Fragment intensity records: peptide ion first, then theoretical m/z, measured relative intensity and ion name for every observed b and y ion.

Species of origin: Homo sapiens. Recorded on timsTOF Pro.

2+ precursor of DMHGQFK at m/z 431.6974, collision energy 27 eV
384.134 397 b3
479.261 404 y4
569.214 999 b5
616.320 687 y5
747.361 298 y6

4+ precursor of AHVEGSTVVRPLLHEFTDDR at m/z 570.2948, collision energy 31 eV
209.103 508 b2
290.146 458 y2
308.172 195 b3
405.173 426 y3
460.199 350 y7^2
494.236 278 b5
506.221 159 y4
567.307 177 b11^2
573.283 346 y9^2
581.268 332 b6
623.849 462 b12^2
653.289 184 y5
680.391 519 b13^2
682.315 188 b7
748.920 303 b14^2
749.394 426 y12^2
781.384 379 b8
782.332 999 y6
798.928 353 y13^2
849.452 487 y14^2
921.479 310 y16^2
986.000 364 y17^2
1032.474 115 y8
1035.534 289 y18^2
1145.559 332 y9
1242.611 538 y10

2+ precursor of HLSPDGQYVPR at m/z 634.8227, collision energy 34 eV
251.150 175 b2
272.172 111 y2
338.182 144 b3
371.240 23 y3
534.303 40 y4
550.262 44 b5
607.283 38 b6
662.362 38 y5
719.383 249 y6
735.342 27 b7
834.410 86 y7
898.405 38 b8
931.463 528 y8
997.474 24 b9
1018.495 999 y9
1094.526 4 b10
1131.579 245 y10

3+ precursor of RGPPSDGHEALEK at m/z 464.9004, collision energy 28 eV
276.155 333 y2
363.693 467 y6^2
402.691 406 b8^2
449.717 337 y8^2
460.277 353 y4
467.212 695 b9^2
493.233 435 y9^2
495.267 508 b5
502.731 406 b10^2
559.273 540 b11^2
589.319 106 y5
610.294 378 b6
667.316 999 b7
804.375 353 b8
933.417 223 b9